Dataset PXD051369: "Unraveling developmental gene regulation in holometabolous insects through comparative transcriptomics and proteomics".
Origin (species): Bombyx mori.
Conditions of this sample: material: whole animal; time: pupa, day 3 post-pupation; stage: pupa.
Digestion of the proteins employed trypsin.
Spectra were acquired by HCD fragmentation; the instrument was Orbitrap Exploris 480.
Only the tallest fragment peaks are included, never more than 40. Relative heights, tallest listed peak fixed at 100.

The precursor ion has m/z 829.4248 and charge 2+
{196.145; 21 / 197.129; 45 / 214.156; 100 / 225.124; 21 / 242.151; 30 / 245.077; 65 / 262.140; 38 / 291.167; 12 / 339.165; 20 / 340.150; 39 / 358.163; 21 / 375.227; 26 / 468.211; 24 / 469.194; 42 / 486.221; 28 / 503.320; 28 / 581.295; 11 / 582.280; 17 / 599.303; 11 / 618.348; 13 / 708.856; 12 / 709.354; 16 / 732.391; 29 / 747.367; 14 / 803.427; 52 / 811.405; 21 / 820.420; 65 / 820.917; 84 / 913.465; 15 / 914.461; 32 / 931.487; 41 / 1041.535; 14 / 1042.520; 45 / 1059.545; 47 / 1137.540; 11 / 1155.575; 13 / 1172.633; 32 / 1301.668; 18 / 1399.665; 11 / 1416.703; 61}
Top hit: QIDELQQANDKLDK
Probability: 0.99
Could also be: none found
PTMs: none | Formula: C69H116N20O27 | Precursor error: +1.9 ppm | Intensity explained: 89% | Residues whose order the peaks leave open: Q1-I2, D13-K14
Assigned peaks:
262.14  y2
375.23  y3
503.32  y4
618.35  y5
732.39  y6
803.43  y7
931.49  y8
1059.55  y9
1172.63  y10
1301.67  y11
1416.70  y12
708.86  y12 2+
242.15  b2
486.22  b4
599.30  b5
914.46  y8-NH3
1041.54  y9-H2O
1042.52  y9-NH3
1399.67  y12-NH3
225.12  b2-NH3
339.17  b3-H2O
340.15  b3-NH3
468.21  b4-H2O
469.19  b4-NH3
581.30  b5-H2O
582.28  b5-NH3
709.35  b6-H2O
747.37  b13-H2O 2+
214.16  a2
820.42  parent-H2O 2+
820.92  parent-NH3 2+
245.08  int. DE
358.16  int. IDE